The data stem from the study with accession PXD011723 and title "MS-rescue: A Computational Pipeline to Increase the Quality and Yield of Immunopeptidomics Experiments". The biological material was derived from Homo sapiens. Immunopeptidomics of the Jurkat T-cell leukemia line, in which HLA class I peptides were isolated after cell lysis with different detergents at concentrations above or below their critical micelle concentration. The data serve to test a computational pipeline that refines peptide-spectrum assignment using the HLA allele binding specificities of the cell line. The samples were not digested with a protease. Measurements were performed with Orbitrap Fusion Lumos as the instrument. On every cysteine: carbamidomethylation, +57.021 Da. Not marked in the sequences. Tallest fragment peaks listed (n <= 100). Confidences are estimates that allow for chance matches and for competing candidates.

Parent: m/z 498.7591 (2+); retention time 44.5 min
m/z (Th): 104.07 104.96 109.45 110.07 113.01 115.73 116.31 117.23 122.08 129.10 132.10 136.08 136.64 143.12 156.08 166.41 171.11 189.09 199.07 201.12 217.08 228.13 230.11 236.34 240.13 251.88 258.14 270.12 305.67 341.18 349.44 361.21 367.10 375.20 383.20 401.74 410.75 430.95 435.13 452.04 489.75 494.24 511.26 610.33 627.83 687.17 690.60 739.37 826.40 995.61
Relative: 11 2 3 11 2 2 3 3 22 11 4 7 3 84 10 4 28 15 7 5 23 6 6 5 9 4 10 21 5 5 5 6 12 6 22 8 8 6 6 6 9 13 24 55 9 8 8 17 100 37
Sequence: GLSEVQLNH, firm
Calculated mass: 995.5036 Da; Species: Homo sapiens; Neutral mass: 995.504 Da; Residues whose order the peaks leave open: G1-L2
Annotation: 110.07: imm. H, 143.12: a2, 156.08: y1, 171.11: b2, 189.09: int. SE-CO, 199.07: int. SE-H2O, 201.12: int. LS, 217.08: int. SE, 228.13: int. VQ, 240.13: b3-H2O, 258.14: b3, 270.12: y2, 305.67: y5^2, 383.20: y3, 489.75: precursor-H2O^2, 494.24: y4-NH3, 511.26: y4, 610.33: y5, 739.37: y6, 826.40: y7